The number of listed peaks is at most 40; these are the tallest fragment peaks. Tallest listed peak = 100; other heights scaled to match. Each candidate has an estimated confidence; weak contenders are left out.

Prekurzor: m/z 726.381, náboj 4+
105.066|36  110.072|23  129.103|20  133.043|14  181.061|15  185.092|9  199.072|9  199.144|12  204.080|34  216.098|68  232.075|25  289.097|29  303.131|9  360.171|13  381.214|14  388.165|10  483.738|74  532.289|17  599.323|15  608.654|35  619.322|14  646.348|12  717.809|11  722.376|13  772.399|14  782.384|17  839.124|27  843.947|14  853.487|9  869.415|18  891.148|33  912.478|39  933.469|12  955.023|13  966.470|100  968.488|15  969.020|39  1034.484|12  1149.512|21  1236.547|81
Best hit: C(+57.02)AGVTVSKLTLN(+0.98)RN(+0.98)GLHLPSYSPYPR, 75%
Fragment ions: imm(H) = 110.072, a1 = 133.043, int. PS = 185.092, a2 = 204.080, b2 = 232.075, b3 = 289.097, a4 = 360.171, b4 = 388.165, y8^2 = 483.738, y4 = 532.289, b17^3 = 608.654, y5 = 619.322, b18^3 = 646.348, y6 = 782.384, y22^3 = 839.124, b16^2 = 843.947, y7 = 869.415, y24^3 = 891.148, b17^2 = 912.478, y8 = 966.470, b18^2 = 969.020

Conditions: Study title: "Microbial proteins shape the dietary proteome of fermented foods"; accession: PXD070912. Bead-beating lysis in 5% SDS, S-Trap digestion with trypsin, 1 µg peptides on 75 cm PepMap C18 nanoLC, 140 min gradient, Orbitrap Exploris 480 DDA top-15. Sample details: material: tempeh; extract: SDS lysate, S-Trap tryptic peptides. The digest was prepared with trypsin. MS instrument: Orbitrap Exploris 480 | fragmentation: HCD.